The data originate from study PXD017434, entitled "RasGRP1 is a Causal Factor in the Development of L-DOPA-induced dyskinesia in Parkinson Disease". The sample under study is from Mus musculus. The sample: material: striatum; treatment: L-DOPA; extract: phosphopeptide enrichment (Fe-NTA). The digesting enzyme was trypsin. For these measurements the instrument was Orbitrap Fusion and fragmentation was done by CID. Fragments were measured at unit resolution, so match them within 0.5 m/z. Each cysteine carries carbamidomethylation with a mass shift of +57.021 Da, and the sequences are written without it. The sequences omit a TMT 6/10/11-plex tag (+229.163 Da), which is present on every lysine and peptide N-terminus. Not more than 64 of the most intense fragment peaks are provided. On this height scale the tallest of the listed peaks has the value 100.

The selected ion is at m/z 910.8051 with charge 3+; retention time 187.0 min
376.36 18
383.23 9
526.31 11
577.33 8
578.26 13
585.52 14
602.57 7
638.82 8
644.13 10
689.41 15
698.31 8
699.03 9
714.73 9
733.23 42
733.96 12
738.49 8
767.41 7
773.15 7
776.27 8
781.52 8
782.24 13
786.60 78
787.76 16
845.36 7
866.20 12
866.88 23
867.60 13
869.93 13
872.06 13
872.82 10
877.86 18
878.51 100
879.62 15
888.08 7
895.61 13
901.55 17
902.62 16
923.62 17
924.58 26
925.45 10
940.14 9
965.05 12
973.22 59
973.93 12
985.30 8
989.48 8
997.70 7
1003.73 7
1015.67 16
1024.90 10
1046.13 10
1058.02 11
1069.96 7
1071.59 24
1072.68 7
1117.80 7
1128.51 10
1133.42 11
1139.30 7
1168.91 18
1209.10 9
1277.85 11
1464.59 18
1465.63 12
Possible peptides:
* DTQDIVHDLES[Phospho]PGIDPSIIK (95%)
* DT[Phospho]QDIVHDLESPGIDPSIIK (5%)
Modifications: phosphorylation on S11
Formula: C111[13C]8H195N26[15N]2O42P
Calculated mass: 2729.3930 Da
Precursor error: +0.2 ppm
Protein match: Microtubule-actin cross-linking factor 1, isoforms 6/7 (Macf1, Q69ZZ9)
Position in protein: 1941-1960
Neutral mass: 2729.393 Da
Residues the ladder does not order: D1-I5, V6-D8, G13-D15, P16-S17
Peaks accounted for, assuming the first: {"precursor-H3PO4³⁺": 878.51, "y(5)": 786.60, "b(15)²⁺": 973.22, "y(11)²⁺": 733.23, "y(8)": 1071.59, "b(14)-H3PO4²⁺ or y(14)-H3PO4²⁺": 866.88, "y(1)": 376.36, "y(9)": 1168.91, "y(6) or b(6)": 901.55, "y(5) isotope": 787.76, "b(4) or y(4)": 689.41, "b(11)²⁺": 782.24, "y(15)²⁺": 965.05, "b(12)-H3PO4²⁺": 781.52, "b(10)²⁺": 698.31, "b(8)²⁺": 577.33, "b(11)-H2O²⁺": 773.15, "y(3)": 602.57, "y(17)-H2O²⁺": 1069.96, "y(7)-NH3": 997.70}